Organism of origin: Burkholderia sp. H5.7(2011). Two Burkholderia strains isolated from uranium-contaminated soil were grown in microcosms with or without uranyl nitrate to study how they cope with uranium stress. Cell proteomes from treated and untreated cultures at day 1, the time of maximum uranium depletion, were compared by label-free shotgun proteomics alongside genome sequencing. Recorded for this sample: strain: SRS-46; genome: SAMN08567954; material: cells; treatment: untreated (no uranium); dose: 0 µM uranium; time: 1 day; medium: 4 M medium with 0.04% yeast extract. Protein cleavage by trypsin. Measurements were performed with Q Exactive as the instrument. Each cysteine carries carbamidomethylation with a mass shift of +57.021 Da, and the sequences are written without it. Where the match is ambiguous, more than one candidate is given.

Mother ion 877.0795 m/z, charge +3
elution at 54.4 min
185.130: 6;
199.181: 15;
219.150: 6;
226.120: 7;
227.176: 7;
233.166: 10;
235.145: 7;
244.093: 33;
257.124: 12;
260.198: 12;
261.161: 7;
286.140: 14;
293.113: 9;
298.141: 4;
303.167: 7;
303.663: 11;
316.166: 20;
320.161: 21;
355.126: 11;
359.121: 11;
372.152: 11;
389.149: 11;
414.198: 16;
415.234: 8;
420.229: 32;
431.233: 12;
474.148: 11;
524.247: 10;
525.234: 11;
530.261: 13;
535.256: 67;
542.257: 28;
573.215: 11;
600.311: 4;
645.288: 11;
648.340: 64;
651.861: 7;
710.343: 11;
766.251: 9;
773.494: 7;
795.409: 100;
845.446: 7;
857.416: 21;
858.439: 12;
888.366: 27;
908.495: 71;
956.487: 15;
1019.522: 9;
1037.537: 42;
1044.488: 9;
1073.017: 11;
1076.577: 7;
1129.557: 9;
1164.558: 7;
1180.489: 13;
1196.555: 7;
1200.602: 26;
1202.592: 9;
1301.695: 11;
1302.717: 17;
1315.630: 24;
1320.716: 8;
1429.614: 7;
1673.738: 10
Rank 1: GLDQQPAFVDDQDYELFIDCLK (99%)
Chemical formula: C117H173N27O40S | Monoisotopic mass: 2628.2054 Da | Matched intensity: 73%
Peaks accounted for:
QP internal 226.120
LF-CO internal 233.166
DQ internal 244.093
QQ internal 257.124
y2 260.198
LF internal 261.161
b3 286.140
YE internal 293.113
PAF internal 316.166
DDQ internal 359.121
DQQ internal 372.152
IDC internal 389.149
b4 414.198
PAFV internal 415.234
y3 420.229
DDQD internal 474.148
b5-H2O 524.247
b5-NH3 525.234
PAFVD internal 530.261
y4 535.256
b5 542.257
PAFVDD internal 645.288
y5 648.340
b7 710.343
y6 795.409
b8 857.416
y7 908.495
b9 956.487
y8-H2O 1019.522
y8 1037.537
y17^2 1044.488
y9 1200.602
y10 1315.630
b13 1429.614
y13 1673.738